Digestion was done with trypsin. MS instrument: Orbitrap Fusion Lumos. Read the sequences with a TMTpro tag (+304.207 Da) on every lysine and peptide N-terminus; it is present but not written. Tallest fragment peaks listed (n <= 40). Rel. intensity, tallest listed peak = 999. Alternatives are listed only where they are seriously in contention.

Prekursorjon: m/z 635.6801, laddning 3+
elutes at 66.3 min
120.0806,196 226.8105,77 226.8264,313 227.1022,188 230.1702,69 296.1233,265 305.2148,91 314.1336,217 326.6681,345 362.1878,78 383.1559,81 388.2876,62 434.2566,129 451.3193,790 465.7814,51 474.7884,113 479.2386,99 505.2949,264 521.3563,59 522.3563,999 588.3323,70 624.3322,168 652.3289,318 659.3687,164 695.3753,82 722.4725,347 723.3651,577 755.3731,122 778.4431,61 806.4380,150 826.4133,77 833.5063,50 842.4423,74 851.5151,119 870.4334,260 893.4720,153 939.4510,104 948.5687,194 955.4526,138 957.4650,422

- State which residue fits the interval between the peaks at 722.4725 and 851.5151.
  It works out to 129.0426, which fits glutamate (E) (residue mass 129.0426).

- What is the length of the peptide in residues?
  The peptide has 12 residues.

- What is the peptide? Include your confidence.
  EAM[Oxidation]AFSPESLAK [secure]

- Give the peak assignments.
  120.0806	immonium F
227.1022	internal PE
296.1233	internal SPE-H2O
305.2148	whole tag
314.1336	internal SPE
434.2566	b1
451.3193	y1
465.7814	y6-H2O(2+)
474.7884	y6(2+)
505.2949	b2
522.3563	y2
588.3323	b3-CH4SO
624.3322	a3
652.3289	b3
659.3687	b4-CH4SO
695.3753	a4
722.4725	y4
723.3651	b4
806.4380	b5-CH4SO
833.5063	y5-H2O
842.4423	a5
851.5151	y5
870.4334	b5
893.4720	b6-CH4SO
939.4510	b6-H2O
948.5687	y6
957.4650	b6